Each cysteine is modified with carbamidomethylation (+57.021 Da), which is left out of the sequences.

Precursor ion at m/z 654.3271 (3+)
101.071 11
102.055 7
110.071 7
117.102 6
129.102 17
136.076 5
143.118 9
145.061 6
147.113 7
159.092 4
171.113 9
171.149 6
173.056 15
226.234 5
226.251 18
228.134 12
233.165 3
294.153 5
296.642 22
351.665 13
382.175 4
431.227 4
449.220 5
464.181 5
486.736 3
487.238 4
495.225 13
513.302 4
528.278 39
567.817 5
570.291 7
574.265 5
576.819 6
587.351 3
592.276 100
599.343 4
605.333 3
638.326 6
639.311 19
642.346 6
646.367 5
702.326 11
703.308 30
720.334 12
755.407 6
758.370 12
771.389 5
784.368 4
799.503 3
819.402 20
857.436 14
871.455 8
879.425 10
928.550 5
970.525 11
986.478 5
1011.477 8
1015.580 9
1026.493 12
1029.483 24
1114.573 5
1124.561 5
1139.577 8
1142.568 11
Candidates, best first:
1) [Carbamyl]-EVKLEESGGGLVQPGGSM[Oxidation]K	80%
2) [Carbamyl]-EVKLEESGGGLVQP[Oxidation]GGSMK	5%
The doubt is over which residue is modified.
Assignments (best match):
- 147.11: y1
- 495.23: y5
- 592.28: y6
- 296.64: y6++
- 720.33: y7
- 819.40: y8
- 173.06: b1
- 513.30: b4
- 642.35: b5
- 771.39: b6
- 486.74: b9++
- 1029.48: b10
- 1142.57: b11
- 129.10: y1-H2O
- 431.23: y5-CH4SO
- 528.28: y6-CH4SO
- 574.27: y6-H2O
- 702.33: y7-H2O
- 703.31: y7-NH3
- 351.67: y7-H2O++
- 755.41: y8-CH4SO
- 449.22: b8-H2O++
- 1011.48: b10-H2O
- 1124.56: b11-H2O
- 145.06: a1
- 1114.57: a11
- 143.12: int. GL-CO
- 171.11: int. GL
- 228.13: int. VQ
- 101.07: imm Q
- 102.06: imm E
- 487.24: b9++ 13C

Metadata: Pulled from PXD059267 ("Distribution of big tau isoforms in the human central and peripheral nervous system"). The sample was obtained from Homo sapiens. Recorded for this sample: material: spinal cord. Proteolysis was carried out with trypsin. Fragmentation by HCD; spectra measured on Orbitrap Exploris 480.